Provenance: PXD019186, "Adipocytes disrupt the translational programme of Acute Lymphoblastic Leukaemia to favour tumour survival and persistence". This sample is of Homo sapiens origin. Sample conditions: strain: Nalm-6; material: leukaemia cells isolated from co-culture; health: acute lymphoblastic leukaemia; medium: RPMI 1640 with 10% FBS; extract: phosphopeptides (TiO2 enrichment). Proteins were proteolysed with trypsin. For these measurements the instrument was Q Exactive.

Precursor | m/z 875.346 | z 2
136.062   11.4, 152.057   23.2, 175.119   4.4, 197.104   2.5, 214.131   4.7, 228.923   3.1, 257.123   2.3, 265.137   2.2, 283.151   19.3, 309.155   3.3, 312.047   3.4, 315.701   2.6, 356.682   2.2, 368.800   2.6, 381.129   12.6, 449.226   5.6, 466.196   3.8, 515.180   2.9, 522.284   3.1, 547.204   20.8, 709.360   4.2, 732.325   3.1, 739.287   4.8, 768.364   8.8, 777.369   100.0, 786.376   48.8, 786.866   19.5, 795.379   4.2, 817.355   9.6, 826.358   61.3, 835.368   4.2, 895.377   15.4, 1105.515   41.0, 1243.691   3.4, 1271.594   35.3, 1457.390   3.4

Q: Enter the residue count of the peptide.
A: The peptide has 15 residues.

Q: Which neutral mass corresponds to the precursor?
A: (m/z − 1.00728) × 2 = 1748.677 Da.

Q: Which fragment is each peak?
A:
  175.119 y1+ +R
  466.196 y3+ +MC[+57.0215]
  739.287 y6+ +GSE
  895.377 y8+ +GV
  1105.515 y10+ +PI
  214.131 b2+ +GR
  381.129 b3+ +S[+79.9663]
  1271.594 y12-H3PO4+
  197.104 b2-NH3+
  283.151 b3-H3PO4+
  547.204 b5-H3PO4+
  826.358 prec-H3PO4++

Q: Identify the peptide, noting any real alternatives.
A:
* GRS[+79.9663]PS[+79.9663]PIGVGSEMC[+57.0215]R (confidence 99%)

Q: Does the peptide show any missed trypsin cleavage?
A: The enzyme failed to cut after R2, giving a count of 1.

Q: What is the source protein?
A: Microtubule cross-linking factor 1 (MTCL1, Q9Y4B5), residues 1810 to 1824.